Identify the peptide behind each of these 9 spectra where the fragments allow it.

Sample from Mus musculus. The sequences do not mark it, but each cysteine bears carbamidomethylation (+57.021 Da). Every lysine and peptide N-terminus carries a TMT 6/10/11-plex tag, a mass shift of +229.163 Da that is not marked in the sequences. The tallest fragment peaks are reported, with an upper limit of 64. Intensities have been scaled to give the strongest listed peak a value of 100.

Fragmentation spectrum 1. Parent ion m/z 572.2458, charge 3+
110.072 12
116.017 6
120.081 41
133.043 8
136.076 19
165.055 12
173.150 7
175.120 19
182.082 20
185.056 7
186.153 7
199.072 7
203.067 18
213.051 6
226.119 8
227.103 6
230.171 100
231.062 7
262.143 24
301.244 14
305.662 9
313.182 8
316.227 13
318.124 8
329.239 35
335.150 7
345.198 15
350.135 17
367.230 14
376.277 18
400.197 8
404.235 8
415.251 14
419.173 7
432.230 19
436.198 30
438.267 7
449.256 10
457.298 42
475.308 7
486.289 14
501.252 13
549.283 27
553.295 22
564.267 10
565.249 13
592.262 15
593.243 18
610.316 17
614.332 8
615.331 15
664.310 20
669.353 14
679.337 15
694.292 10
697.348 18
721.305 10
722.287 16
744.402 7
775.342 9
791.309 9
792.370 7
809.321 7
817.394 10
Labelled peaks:
175.120 → y1+ +R
335.150 → y2+ +C
436.198 → y3+ +T
549.283 → y4+ +I
664.310 → y5+ +N[Deamidated]
792.370 → y6+ +Q
345.198 → b1+ +D
432.230 → b2+ +S
592.262 → b3+ +C
721.305 → b4+ +E
318.124 → y2-NH3+
419.173 → y3-NH3+
775.342 → y6-NH3+
404.235 → a2+
564.267 → a3+
133.043 → Imm-C(cam)
230.171 → tag ion
Candidate peptides:
  DSCESN[Deamidated]QN[Deamidated]ITCR	very likely
Residues whose order the peaks leave open: S5-N6

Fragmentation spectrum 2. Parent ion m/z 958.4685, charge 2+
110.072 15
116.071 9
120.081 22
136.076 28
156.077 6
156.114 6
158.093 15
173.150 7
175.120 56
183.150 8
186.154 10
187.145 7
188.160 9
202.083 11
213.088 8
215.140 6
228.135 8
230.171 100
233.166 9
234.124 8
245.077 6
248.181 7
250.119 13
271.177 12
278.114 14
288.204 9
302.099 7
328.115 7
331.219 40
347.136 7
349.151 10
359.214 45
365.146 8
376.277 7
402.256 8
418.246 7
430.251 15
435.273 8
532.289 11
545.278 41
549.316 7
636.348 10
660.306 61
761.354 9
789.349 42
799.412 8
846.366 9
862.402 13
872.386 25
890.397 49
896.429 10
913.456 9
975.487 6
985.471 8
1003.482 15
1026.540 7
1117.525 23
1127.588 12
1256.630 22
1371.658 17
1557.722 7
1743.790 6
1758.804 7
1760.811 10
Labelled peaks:
175.120 → y1+ +R
288.204 → y2+ +L
435.273 → y3+ +F
549.316 → y4+ +N
636.348 → y5+ +S
799.412 → y6+ +Y
913.456 → y7+ +N
1026.540 → y8+ +I
1127.588 → y9+ +T
1256.630 → y10+ +E
1371.658 → y11+ +N[Deamidated]
1557.722 → y13+ +AD
359.214 → b1+ +Q[Deamidated]
430.251 → b2+ +A
545.278 → b3+ +D
660.306 → b4+ +N[Deamidated]
789.349 → b5+ +E
890.397 → b6+ +T
1003.482 → b7+ +I
1117.525 → b8+ +N
158.093 → y1-NH3+
271.177 → y2-NH3+
418.246 → y3-NH3+
532.289 → y4-NH3+
896.429 → y7-NH3+
872.386 → b6-H2O+
985.471 → b7-H2O+
331.219 → a1+
402.256 → a2+
761.354 → a5+
862.402 → a6+
975.487 → a7+
187.145 → int. TI-CO
202.083 → int. SN
215.140 → int. TI
228.135 → int. IN
245.077 → int. N[Deamidated]E
250.119 → int. NY-CO
278.114 → int. NY
302.099 → int. ADN[Deamidated]
347.136 → int. NYS-H2O
349.151 → int. SNF
365.146 → int. NYS
120.081 → Imm-F
136.076 → Imm-Y
230.171 → tag ion
Candidate peptides:
  Q[Deamidated]ADN[Deamidated]ETINYSNFLR	near certain
Residues whose order the peaks leave open: none

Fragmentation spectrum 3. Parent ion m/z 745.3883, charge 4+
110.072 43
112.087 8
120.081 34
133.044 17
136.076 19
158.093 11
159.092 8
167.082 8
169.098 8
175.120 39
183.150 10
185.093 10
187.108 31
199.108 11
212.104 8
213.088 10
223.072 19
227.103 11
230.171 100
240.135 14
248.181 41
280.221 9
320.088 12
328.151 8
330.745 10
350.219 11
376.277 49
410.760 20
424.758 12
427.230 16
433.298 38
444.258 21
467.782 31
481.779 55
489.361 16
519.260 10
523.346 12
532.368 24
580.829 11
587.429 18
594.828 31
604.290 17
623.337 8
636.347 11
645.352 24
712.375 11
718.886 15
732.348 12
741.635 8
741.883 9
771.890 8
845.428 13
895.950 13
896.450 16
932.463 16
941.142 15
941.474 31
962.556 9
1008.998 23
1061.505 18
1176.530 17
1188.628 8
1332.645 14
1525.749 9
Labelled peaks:
175.120 → y1+ +R
444.258 → y4+ +PTA
604.290 → y5+ +C
732.348 → y6+ +Q
845.428 → y7+ +L
932.463 → y8+ +S
1061.505 → y9+ +E
1176.530 → y10+ +N[Deamidated]
1332.645 → y11+ +R
771.890 → y13++ +PL
895.950 → y15++ +TF
1008.998 → y17++ +PE
587.429 → b1+ +K
424.758 → b3++ +TC
962.556 → b4+ +N
481.779 → b4++
594.828 → b6++ +PE
645.352 → b7++ +T
718.886 → b8++ +F
158.093 → y1-NH3+
427.230 → y4-NH3+
1525.749 → y13-NH3+
636.347 → b7-H2O++
328.151 → int. PET
112.087 → Imm-R-NH3
120.081 → Imm-F
133.044 → Imm-C(cam)
230.171 → tag ion
896.450 → y15++ iso1
Candidate peptides:
  KTCNPETFPLRN[Deamidated]ESLQCPTAR	very likely
Residues whose order the peaks leave open: T2-C3, P5-E6, P9-L10, P18-A20

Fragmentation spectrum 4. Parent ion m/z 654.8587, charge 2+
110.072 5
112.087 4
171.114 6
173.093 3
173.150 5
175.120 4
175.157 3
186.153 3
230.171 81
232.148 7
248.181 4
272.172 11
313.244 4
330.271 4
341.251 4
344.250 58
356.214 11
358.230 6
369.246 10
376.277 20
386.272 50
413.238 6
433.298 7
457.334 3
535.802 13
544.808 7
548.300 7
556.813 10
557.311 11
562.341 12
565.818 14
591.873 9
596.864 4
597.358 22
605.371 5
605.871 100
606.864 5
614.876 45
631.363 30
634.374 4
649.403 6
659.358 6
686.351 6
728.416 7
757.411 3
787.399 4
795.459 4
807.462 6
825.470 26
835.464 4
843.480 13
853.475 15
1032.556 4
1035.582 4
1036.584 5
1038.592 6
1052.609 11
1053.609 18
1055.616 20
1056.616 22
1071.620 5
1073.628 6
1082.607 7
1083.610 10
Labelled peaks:
175.120 → y1+ +R
272.172 → y2+ +P
386.272 → b1+ +R
597.358 → b3+ +PN
825.470 → b5+ +N[Deamidated]L
413.238 → b5++
1036.584 → b7+ +PN
807.462 → b5-H2O+
112.087 → Imm-R-NH3
230.171 → tag ion
Candidate peptides:
  RPNN[Deamidated]LPNPR selected as M+1	toss-up

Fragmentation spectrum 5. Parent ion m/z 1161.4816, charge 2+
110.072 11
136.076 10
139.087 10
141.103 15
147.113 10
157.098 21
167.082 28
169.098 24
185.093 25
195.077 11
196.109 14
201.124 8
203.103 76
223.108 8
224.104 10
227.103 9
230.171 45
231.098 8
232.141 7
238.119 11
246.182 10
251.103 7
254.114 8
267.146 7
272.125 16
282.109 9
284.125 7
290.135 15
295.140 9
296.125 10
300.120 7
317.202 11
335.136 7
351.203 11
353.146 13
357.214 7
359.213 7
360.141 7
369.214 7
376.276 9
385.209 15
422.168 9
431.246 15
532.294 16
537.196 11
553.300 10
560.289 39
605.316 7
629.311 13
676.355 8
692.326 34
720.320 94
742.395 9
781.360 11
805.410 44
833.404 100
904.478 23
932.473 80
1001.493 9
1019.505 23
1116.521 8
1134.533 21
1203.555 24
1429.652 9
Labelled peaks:
203.103 → y2+ +PS
290.135 → y3+ +S
317.202 → b1+ +S
431.246 → b2+ +N
560.289 → b3+ +E
720.320 → b4+ +C
833.404 → b5+ +L
932.473 → b6+ +V
1019.505 → b7+ +S
1134.533 → b8+ +D
185.093 → y2-H2O+
272.125 → y3-H2O+
385.209 → y4-H2O+
553.300 → y6-H2O+
1001.493 → b7-H2O+
1116.521 → b8-H2O+
1203.555 → b9-H3PO4+
1429.652 → b11-H3PO4+
532.294 → a3+
692.326 → a4+
805.410 → a5+
904.478 → a6+
141.103 → int. PA-CO
169.098 → int. PA
201.124 → int. LS
227.103 → int. PE
284.125 → int. PEG
369.214 → int. PALS
230.171 → tag ion
Candidate peptides:
  SNECLVSDS[Phospho]PEGS[Phospho]PALSPS	likely
  SNECLVSDS[Phospho]PEGSPALS[Phospho]PS	long shot

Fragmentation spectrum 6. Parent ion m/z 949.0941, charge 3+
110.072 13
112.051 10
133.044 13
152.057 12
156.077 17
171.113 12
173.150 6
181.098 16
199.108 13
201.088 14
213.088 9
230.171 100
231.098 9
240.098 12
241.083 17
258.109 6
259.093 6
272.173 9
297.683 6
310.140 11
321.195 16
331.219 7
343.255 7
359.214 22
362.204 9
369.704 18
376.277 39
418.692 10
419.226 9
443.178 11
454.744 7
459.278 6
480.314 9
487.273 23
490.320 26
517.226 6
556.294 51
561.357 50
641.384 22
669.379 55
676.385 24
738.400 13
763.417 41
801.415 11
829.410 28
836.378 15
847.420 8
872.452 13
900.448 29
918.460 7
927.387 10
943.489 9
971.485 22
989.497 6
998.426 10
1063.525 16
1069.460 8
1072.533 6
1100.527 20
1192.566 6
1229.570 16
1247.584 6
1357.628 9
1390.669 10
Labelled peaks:
376.277 → y1+ +K
490.320 → y2+ +N
561.357 → y3+ +A
676.385 → y4+ +D
763.417 → y5+ +S
1063.525 → y8+ +DGQ
1192.566 → y9+ +E
1390.669 → y11+ +PT
359.214 → b1+ +E
487.273 → b2+ +Q
927.387 → b5+ +S[Phospho]IC
998.426 → b6+ +A
1069.460 → b7+ +A
556.294 → b3-H3PO4+
669.379 → b4-H3PO4+
829.410 → b5-H3PO4+
900.448 → b6-H3PO4+
971.485 → b7-H3PO4+
1100.527 → b8-H3PO4+
1229.570 → b9-H3PO4+
1357.628 → b10-H3PO4+
331.219 → a1+
459.278 → a2+
171.113 → int. PT-CO
181.098 → int. PT-H2O
199.108 → int. PT
201.088 → int. AE
213.088 → int. TE-H2O
231.098 → int. TE
240.098 → int. EQ-H2O
241.083 → int. EE-H2O
258.109 → int. EQ
259.093 → int. EE
443.178 → int. PTED
133.044 → Imm-C(cam)
230.171 → tag ion
Candidate peptides:
  EQS[Phospho]ICAAEEQPTEDGQSDANK	near certain
Residues whose order the peaks leave open: S3-C5, E8-Q10, P11-T12, D14-Q16

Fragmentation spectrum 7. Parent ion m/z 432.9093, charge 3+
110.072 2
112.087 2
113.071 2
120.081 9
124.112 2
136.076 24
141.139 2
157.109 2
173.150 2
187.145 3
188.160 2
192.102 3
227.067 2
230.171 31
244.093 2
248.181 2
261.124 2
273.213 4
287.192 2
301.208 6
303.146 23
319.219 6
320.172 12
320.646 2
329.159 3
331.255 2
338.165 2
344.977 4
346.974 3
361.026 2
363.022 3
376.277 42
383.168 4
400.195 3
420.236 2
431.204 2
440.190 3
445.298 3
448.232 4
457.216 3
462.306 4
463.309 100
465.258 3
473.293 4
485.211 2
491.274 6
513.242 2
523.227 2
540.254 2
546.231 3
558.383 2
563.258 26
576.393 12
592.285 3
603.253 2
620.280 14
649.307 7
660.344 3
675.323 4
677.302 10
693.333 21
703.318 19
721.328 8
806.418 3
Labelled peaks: no ion series assigned
Candidate peptides: no confident match

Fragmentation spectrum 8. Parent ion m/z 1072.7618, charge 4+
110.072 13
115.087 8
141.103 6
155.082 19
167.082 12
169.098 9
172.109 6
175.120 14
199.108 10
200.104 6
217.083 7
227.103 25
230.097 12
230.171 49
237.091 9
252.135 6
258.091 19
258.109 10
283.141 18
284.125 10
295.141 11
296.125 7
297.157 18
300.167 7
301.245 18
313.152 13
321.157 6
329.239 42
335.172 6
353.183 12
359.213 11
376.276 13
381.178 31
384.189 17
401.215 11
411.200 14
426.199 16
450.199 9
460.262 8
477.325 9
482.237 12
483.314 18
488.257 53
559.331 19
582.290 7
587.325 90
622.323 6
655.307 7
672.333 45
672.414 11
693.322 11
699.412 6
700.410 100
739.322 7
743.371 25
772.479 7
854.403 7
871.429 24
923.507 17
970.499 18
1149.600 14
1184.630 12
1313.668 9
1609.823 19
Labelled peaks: no ion series assigned
Candidate peptides: unidentified

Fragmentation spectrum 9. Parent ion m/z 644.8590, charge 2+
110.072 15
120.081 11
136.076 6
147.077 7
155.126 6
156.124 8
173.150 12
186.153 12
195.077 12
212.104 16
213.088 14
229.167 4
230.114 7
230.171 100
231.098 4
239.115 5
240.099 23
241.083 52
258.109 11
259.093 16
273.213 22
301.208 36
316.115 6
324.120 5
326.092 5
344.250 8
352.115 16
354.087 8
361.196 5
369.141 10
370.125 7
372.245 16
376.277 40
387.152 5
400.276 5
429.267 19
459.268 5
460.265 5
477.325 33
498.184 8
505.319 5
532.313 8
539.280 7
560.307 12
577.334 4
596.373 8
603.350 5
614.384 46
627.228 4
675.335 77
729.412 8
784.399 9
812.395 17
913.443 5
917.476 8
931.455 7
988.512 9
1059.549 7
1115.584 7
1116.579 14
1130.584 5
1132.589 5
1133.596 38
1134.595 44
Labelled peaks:
376.277 → y1+ +K
477.325 → y2+ +T
614.384 → y3+ +H
729.412 → y4+ +N[Deamidated]
917.476 → y6+ +GM
988.512 → y7+ +A
301.208 → b1+ +A
372.245 → b2+ +A
429.267 → b3+ +G
560.307 → b4+ +M
675.335 → b5+ +N[Deamidated]
812.395 → b6+ +H
913.443 → b7+ +T
596.373 → y3-H2O+
273.213 → a1+
344.250 → a2+
532.313 → a4+
784.399 → a6+
110.072 → Imm-H
230.171 → tag ion
Candidate peptides:
  AAGMN[Deamidated]HTK	near certain
Residues whose order the peaks leave open: none